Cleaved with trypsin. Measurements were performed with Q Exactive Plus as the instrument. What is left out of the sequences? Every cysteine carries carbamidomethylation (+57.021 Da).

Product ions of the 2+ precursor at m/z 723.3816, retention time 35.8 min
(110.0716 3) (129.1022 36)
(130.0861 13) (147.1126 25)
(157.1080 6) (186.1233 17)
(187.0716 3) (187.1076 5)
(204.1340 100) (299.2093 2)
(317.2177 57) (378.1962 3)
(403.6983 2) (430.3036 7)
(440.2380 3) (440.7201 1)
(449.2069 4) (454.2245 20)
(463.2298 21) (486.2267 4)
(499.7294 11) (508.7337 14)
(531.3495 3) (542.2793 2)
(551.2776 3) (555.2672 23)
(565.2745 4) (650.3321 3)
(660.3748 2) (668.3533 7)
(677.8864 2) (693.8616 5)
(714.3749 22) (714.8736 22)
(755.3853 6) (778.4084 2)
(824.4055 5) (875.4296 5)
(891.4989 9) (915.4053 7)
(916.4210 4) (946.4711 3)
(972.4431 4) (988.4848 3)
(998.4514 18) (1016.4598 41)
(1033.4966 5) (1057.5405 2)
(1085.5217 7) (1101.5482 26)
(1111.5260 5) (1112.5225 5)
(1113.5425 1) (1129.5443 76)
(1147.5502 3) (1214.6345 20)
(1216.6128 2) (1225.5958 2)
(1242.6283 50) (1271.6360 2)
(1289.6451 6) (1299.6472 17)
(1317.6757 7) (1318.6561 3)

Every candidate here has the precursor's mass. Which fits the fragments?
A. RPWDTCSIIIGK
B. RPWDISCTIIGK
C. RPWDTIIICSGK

B, i.e. RPWDISCTIIGK.

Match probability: 99%
Annotation: y1 (147.1126), y2 (204.1340), y3 (317.2177), y4 (430.3036), y5 (531.3495), y7 (778.4084), y8 (891.4989), y11 (1289.6451), b3 (440.2380), b4 (555.2672), b5 (668.3533), b6 (755.3853), b6²⁺ (378.1962), b7 (915.4053), b8 (1016.4598), b8²⁺ (508.7337), b9 (1129.5443), b9²⁺ (565.2745), b10 (1242.6283), b11 (1299.6472), b11²⁺ (650.3321), y1-H2O (129.1022), y1-NH3 (130.0861), y2-H2O (186.1233), y2-NH3 (187.1076), y3-H2O (299.2093), y11-H2O (1271.6360), b7-H2O²⁺ (449.2069), b8-H2O (998.4514), b8-H2O²⁺ (499.7294), b9-H2O (1111.5260), b9-NH3 (1112.5225), b10-NH3 (1225.5958), a9 (1101.5482), a10 (1214.6345), p-H2O²⁺ (714.3749), p-NH3²⁺ (714.8736)